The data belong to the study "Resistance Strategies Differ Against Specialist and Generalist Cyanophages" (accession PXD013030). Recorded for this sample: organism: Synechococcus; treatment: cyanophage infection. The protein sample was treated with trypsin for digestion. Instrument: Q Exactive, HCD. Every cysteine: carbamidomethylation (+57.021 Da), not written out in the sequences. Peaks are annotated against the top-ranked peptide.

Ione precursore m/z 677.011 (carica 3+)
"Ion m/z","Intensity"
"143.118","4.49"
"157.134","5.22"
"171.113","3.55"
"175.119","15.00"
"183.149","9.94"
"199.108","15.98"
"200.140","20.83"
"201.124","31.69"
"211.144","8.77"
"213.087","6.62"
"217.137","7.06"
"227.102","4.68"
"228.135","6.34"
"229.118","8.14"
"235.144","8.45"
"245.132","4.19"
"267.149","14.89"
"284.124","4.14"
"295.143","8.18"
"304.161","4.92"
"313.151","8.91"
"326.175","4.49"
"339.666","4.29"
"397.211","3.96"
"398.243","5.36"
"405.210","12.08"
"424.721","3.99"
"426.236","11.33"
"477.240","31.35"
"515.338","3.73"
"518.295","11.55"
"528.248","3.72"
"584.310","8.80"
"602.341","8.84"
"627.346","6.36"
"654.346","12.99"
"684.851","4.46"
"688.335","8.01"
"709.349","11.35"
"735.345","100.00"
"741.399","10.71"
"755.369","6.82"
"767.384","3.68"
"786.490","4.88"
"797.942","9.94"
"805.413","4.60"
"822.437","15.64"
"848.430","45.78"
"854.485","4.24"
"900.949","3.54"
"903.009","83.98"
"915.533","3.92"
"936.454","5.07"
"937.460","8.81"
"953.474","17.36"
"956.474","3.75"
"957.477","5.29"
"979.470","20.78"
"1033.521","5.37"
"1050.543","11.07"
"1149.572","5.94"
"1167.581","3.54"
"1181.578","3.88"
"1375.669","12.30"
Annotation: y(1) +R = 175.119, y(2) +E = 304.161, y(3) +T = 405.210, y(4) +I = 518.295, y(5)(2+) +C = 339.666, y(6) +G = 735.345, y(7) +L = 848.430, y(7)(2+) = 424.721, y(8) +M = 979.470, y(10) +GL = 1149.572, y(12) +PE = 1375.669, y(12)(2+) = 688.335, y(16)(2+) = 900.949, b(2) +DL = 229.118, b(3) +P = 326.175, b(6) +TNL = 654.346, b(9) +PEG = 937.460, b(10) +L = 1050.543, b(11) +M = 1181.578, b(10)-NH3 = 1033.521, a(2) = 201.124, internal-GL-CO = 143.118, internal-GL = 171.113, internal-LP-CO = 183.149, internal-PT = 199.108, internal-NL-CO = 200.140, internal-LP = 211.144, internal-LM-CO = 217.137, internal-PE = 227.102, internal-NL = 228.135, internal-LM = 245.132, internal-PEG = 284.124, internal-PTN = 313.151, internal-LPEG = 397.211, internal-LPTN = 426.236, internal-PEGLM = 528.248
Proposed sequence: DLPTNLPEGLMLGCITER (99%)
Mods: only the fixed ones; Backbone bonds with an ion: 13 of 17; Order not shown by the fragments: D1-L2, T4-L6, P7-E8